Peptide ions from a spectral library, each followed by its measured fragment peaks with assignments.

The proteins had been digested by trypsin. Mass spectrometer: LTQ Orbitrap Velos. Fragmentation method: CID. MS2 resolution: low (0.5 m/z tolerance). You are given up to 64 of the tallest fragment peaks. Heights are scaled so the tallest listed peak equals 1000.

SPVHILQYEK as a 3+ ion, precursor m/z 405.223
157.00,49
185.05,61 = b2
213.02,29
237.09,59
249.12,59
265.09,37
289.17,38
310.28,195
315.13,42
322.20,58
324.31,72
331.71,95 = y5-H2O 2+
340.89,57
366.62,61
367.31,28
370.52,65
376.26,1000 = y9 3+
377.02,30
379.38,62
380.36,27
386.12,43
387.09,83
388.07,78
392.71,64
393.58,65
395.51,90
396.31,135
397.34,61
398.30,72
415.23,89
421.20,86 = b4
439.22,112 = y3
450.83,106
465.94,91 = y7 2+
469.38,248
480.86,59
484.32,27
493.31,46
507.07,136
515.44,711 = y8 2+
516.27,31
520.53,35
525.95,64
534.36,118 = b5 or b9 2+
535.29,35
542.22,51
543.27,107
544.29,47
549.39,57
550.33,66
554.62,29
555.42,46
562.93,159
563.98,583 = y9 2+
565.13,43
567.28,182 = y4
568.25,51 = y4 M+1
595.26,78
596.27,62
623.34,38
645.38,30
647.36,29 = b6
680.36,71 = y5
793.48,39 = y6
Probability: 99%

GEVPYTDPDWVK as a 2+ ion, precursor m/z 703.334
286.08,26 = b3
334.15,19
399.30,20
477.26,18
480.40,14
498.21,26
537.40,16
551.87,65
553.02,14
555.41,18
560.87,1000 = y9 2+
561.82,15
592.21,264
609.17,16
610.40,215 = y10 2+
644.43,64 = y5
645.54,29 = y5 M+1
647.38,30 = b6
649.43,26
660.42,14
662.53,13
670.71,13
681.64,20
684.52,39
685.49,65
686.45,14
688.04,12
690.95,34
691.78,19
693.62,86
694.58,29
745.51,33
759.50,45 = y6
762.39,22 = b7
775.54,17
779.43,14
789.54,24
790.49,16
815.99,25
839.26,14
849.53,63
850.58,42
858.74,14
860.43,62 = y7
874.52,13
887.73,362
888.49,73
906.51,102
907.54,71
908.63,20
923.58,14
924.80,43
932.35,42
940.15,12
973.57,16
974.58,21 = b9
1005.59,27 = y8-H2O
1006.65,25
1023.53,24 = y8
1089.60,16
1120.59,346 = y9
1121.58,113 = y9 M+1
1160.58,18 = b10
1161.70,13 = b10 M+1
Probability: 99%

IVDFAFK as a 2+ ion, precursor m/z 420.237
185.11,196 = a2
213.11,163 = b2
328.23,23 = b3
345.79,14
359.53,10
365.29,10 = y3
385.18,12
394.85,36
401.21,14
402.24,36
403.33,37
410.66,20
411.43,24 = precursor-H2O 2+
451.41,24
479.92,52
480.92,10
506.04,44
512.31,46 = y4
522.62,13
579.55,12
607.09,27
627.36,1000 = y5
628.38,79 = y5 M+1
634.85,21
637.41,12
726.47,130 = y6
727.44,13 = y6 M+1
Probability: 99%

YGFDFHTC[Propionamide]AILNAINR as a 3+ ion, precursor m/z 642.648
402.25,255 = y3
430.27,631
472.28,207
473.36,188
501.31,354
508.19,175
521.16,653
521.91,296
538.15,276
543.36,139
557.18,185 = b9 2+
580.43,128 = y10 2+
583.15,131
587.37,806 = y5
588.37,133 = y5 M+1
592.57,173
593.51,265
594.53,131
599.76,461
608.69,257
609.53,472
610.59,296
611.40,286
613.98,532 = b10 2+
619.18,185
624.51,605
625.40,448
627.65,161
630.14,198 = b5
631.19,241
633.10,1000
634.00,210
648.34,286
656.49,214
670.59,368 = b11 2+
700.42,661 = y6
706.58,142
714.39,156
722.30,238 = y12 2+
727.25,207 = b12 2+
747.46,401
753.96,155 = b13-H2O 2+
755.91,155
763.11,913 = b13 2+
764.04,318
771.58,141
780.03,333 = y13 2+
784.40,355
785.35,141
800.73,179
813.65,140 = y7
841.60,164
844.77,204
853.64,818 = y14 2+
854.83,138
855.48,624
857.68,144
873.31,177
881.92,327 = y15 2+
882.61,300
894.64,132
1041.64,503
1042.70,271
1226.65,168 = b10
Probability: 99%

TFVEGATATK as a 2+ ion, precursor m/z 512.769
158.06,11
176.05,13
221.04,293 = a2
222.07,16
229.06,20
248.22,24 = y2
249.04,270 = b2
250.06,16
279.00,12
303.20,17
348.16,102 = b3
388.75,74 = y8 2+
420.16,52 = y4
449.14,13
454.90,12
458.97,14
462.31,27 = y9 2+
468.09,18
469.13,13
477.26,96 = b4
478.34,14 = b4 M+1
479.79,12
482.35,20
483.22,20
484.34,13
485.29,14
486.37,15
488.45,13
490.61,14
491.37,26 = y5
493.35,16
494.43,66
495.32,63
496.31,33
498.44,31
500.14,19
500.93,28
503.14,58
503.87,258 = precursor-H2O 2+
504.86,12
548.32,231 = y6
549.30,29 = y6 M+1
605.20,24 = b6
631.46,15
632.44,17
655.62,12
659.39,12
670.32,14
677.37,385 = y7
678.35,53
682.35,16
723.41,20
758.41,15
759.45,13
776.44,1000 = y8
777.44,164 = b8
782.53,12
797.42,37
811.44,18
812.47,14
822.53,21
844.62,19
860.50,14
878.48,14
Probability: 99%

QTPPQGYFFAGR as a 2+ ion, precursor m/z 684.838
303.12,13
323.19,12
341.00,16
429.10,34
430.11,13
450.28,38 = y4
553.56,13
561.95,11
569.46,13
570.41,1000 = y10 2+
571.24,26
592.32,16
597.33,59 = y5
620.67,14
635.38,14
642.83,13
645.01,10
654.46,10
658.68,12
662.60,13
666.19,24
667.21,141
667.84,42
675.95,782 = precursor-H2O 2+
676.85,14
708.18,31
709.35,13
755.31,44 = b7-NH3
756.37,10 = b7-NH3 M+1
760.53,13
773.50,10
781.45,13
797.57,18
798.60,16
799.57,13
817.44,42 = y7
818.48,18 = y7 M+1
859.67,16
870.64,14
878.83,11
902.44,31 = b8-NH3
903.49,11 = b8-NH3 M+1
933.40,12
1042.53,19
1049.58,12
1139.60,93 = y10
1140.57,42 = y10 M+1
Probability: 99%